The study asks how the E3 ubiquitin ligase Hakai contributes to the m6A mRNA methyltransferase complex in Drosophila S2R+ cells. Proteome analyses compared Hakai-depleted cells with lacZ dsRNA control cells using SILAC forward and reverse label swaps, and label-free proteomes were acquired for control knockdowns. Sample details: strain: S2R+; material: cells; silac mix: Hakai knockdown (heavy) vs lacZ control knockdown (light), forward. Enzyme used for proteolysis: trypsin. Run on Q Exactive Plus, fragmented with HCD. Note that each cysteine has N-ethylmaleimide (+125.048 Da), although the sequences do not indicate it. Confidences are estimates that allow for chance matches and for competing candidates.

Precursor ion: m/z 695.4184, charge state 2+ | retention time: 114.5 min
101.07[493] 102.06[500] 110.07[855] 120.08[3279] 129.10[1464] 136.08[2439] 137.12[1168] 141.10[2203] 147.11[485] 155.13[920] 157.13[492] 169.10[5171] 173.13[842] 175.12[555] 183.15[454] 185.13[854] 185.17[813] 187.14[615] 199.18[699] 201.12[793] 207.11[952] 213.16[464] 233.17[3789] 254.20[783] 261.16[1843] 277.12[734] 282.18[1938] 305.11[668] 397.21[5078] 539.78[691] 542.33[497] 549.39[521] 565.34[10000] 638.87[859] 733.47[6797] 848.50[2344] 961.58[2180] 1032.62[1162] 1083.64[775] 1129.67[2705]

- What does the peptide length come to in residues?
  13 residues.

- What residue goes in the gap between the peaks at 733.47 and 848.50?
  Difference 115.03, in line with aspartate (D) (residue mass 115.03).

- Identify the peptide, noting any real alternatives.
  IFPALDPSPVVVK[+8.0142], 99%

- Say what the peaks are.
  * 155.13 = y_1
* 254.20 = y_2
* 549.39 = y_5
* 733.47 = y_7
* 848.50 = y_8
* 961.58 = y_9
* 1032.62 = y_10
* 1129.67 = y_11
* 565.34 = y_11(2+)
* 638.87 = y_12(2+)
* 261.16 = b_2
* 137.12 = y_1-18
* 233.17 = a_2
* 141.10 = PA-28 internal
* 157.13 = AL-28 internal
* 169.10 = PA internal
* 185.13 = AL internal
* 282.18 = PAL internal
* 397.21 = PALD internal
* 120.08 = Imm-F

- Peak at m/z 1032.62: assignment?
  m/z 1032.62 is y_10: the last 10 residues (ALDPSPVVVK), charge 1+.